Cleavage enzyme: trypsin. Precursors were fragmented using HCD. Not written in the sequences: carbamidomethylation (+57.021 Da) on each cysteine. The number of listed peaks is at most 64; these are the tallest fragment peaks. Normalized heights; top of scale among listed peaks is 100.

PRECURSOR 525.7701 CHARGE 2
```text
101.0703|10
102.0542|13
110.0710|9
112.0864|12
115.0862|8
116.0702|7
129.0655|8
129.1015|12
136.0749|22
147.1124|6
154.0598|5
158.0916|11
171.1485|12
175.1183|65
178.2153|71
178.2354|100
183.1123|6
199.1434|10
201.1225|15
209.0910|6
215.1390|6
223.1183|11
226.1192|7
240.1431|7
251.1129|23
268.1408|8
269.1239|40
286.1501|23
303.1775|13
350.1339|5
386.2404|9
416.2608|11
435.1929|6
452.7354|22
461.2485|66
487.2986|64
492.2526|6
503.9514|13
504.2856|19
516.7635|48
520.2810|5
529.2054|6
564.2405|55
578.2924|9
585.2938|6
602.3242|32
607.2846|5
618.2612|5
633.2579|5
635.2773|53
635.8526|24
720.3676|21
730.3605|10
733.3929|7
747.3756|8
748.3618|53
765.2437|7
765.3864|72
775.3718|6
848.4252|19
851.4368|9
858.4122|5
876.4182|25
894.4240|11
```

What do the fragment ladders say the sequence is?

The precursor has m/z 525.7701 and charge 2+, which gives a neutral mass of 1049.526 Da.

y ions in order from the C-terminus, measured from water plus a proton (19.018):
y1 175.1183: +156.1005 = R
y2 303.1775: +128.0592 = Q
y3 416.2608: +113.0833 = L/I
y4 487.2986: +71.0378 = A
y5 602.3242: +115.0256 = D
y6 765.3864: +163.0622 = Y
Taking the last y ion from MH+ leaves 285.15 = a gap that could be E + R, or V + W

b series read N-terminus first; origin at a proton (1.007):
b2 286.1501: +285.1428 = a gap that could be E + R, or V + W
b4 564.2405: +278.0904 = a gap that could be D + Y, or F + M, or M + M(+15.99)
b5 635.2773: +71.0368 = A
b6 748.3618: +113.0845 = L/I
b7 876.4182: +128.0564 = Q
From the final b ion to the whole peptide (MH+ minus water): 156.10 = R

These steps get as far as [285.1428 Da]YDALQR, leaving the gaps open. Leu and Ile weigh the same, so both are written L.

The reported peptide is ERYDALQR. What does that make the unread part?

ER weighs 285.144, for the gap of 285.1428.
The peptide's calculated mass is 1049.525 Da.

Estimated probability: 0.99
Fragment assignments: 101.0703 = Imm-Q; 102.0542 = a1; 112.0864 = Imm-R-NH3; 136.0749 = Imm-Y; 158.0916 = y1-NH3; 175.1183 = y1; 268.1408 = b2-H2O; 269.1239 = b2-NH3; 286.1501 = b2; 303.1775 = y2; 350.1339 = int. YDA; 416.2608 = y3; 452.7354 = y7-NH3++; 461.2485 = y7++; 487.2986 = y4; 516.7635 = prec-H2O++; 564.2405 = b4; 585.2938 = y5-NH3; 602.3242 = y5; 607.2846 = a5; 635.2773 = b5; 720.3676 = a6; 747.3756 = y6-H2O; 748.3618 = b6; 765.3864 = y6; 848.4252 = a7; 858.4122 = b7-H2O; 876.4182 = b7